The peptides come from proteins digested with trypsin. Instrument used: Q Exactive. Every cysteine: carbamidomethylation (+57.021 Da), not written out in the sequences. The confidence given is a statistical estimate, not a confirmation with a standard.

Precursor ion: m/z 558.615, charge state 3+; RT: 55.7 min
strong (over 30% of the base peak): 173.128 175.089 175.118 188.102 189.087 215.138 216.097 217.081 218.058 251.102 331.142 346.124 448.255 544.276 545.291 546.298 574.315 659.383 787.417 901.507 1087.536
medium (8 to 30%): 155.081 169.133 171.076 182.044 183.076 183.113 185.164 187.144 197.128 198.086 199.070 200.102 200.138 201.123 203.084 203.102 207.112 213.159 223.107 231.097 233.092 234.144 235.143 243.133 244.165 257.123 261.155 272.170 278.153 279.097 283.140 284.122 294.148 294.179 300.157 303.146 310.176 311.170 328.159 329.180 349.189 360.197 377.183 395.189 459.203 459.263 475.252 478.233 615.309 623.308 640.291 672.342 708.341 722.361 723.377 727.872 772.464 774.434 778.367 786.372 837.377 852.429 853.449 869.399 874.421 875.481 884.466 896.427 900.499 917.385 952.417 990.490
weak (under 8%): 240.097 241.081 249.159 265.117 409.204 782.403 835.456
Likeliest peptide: MAQGAKPGEGGELPGFK (0.90)
PTMs: none; Chemical formula: C73H116N20O23S; Backbone bonds with an ion: 7 of 16
Interpreted peaks:
  448.255 y4
  1087.536 y11
  175.089 a2
  331.142 b3
  544.276 y11++
  203.084 b2
  303.146 a3
  727.872 y15-NH3++
  294.179 y2
  459.203 b5
  990.490 y10
  294.148 b6++
  672.342 y14++